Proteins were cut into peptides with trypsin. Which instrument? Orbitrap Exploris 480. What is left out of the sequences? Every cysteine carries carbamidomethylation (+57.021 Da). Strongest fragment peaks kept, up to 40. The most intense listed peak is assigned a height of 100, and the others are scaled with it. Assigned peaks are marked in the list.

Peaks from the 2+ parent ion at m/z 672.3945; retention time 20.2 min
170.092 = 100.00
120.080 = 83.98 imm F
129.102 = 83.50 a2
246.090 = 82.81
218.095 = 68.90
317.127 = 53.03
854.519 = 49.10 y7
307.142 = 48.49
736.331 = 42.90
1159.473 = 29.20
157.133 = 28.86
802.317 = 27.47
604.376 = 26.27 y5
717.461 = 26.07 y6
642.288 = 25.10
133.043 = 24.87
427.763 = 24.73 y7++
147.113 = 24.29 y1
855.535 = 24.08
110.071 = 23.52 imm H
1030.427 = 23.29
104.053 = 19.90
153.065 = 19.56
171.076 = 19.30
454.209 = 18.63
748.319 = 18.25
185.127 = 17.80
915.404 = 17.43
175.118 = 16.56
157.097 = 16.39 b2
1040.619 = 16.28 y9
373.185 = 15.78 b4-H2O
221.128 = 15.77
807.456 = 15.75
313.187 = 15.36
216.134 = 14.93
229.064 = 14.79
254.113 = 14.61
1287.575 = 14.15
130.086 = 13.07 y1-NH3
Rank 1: GVFSVHITSLRK
Probability: 99%
Other candidates: -
Modified residues: none | Formula: C61H102N18O16 | Theoretical neutral mass: 1342.7721 Da | Precursor mass error: +1.7 ppm | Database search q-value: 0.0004 | Neutral mass: 1342.774 Da